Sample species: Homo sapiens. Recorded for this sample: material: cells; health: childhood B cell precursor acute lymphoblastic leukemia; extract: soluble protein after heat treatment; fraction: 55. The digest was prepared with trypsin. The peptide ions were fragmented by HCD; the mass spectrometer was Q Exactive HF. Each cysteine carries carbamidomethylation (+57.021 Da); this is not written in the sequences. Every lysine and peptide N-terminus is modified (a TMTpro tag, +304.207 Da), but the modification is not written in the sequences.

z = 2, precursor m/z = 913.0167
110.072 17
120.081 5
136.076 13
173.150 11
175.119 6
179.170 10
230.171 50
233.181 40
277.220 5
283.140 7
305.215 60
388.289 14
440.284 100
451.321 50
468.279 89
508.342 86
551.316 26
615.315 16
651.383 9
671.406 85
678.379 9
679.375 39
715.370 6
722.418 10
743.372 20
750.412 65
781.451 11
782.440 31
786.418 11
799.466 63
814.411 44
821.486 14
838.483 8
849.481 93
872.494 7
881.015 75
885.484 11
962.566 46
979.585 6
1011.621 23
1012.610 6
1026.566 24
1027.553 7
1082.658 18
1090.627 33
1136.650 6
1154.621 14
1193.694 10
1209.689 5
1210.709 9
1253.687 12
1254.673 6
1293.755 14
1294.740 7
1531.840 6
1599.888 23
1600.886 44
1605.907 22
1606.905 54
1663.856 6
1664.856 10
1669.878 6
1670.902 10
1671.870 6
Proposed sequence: YM(ox)QAVIQYGK - 99%
Elemental formula: C71[13C]14H135N15[15N]4O22S; Calculated mass: 1824.0101 Da; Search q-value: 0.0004; Protein match: Peptidyl-prolyl cis-trans isomerase FKBP5 (FKBP5, Q13451); Position in protein: 284-293; Taxon: Homo sapiens
Assigned peaks:
451.321  y1
508.342  y2
671.406  y3
799.466  y4
1011.621  y6
1082.658  y7
1210.709  y8
679.375  y9 2+
468.279  b1
615.315  b2
743.372  b3
814.411  b4
1026.566  b6
1154.621  b7
781.451  y4-H2O
782.440  y4-NH3
1193.694  y8-NH3
1293.755  y9-CH4SO
551.316  b2-CH4SO
750.412  b4-CH4SO
849.481  b5-CH4SO
962.566  b6-CH4SO
1090.627  b7-CH4SO
1253.687  b8-CH4SO
440.284  a1
786.418  a4
881.015  parent-CH4SO 2+
136.076  immonium Y
305.215  tag ion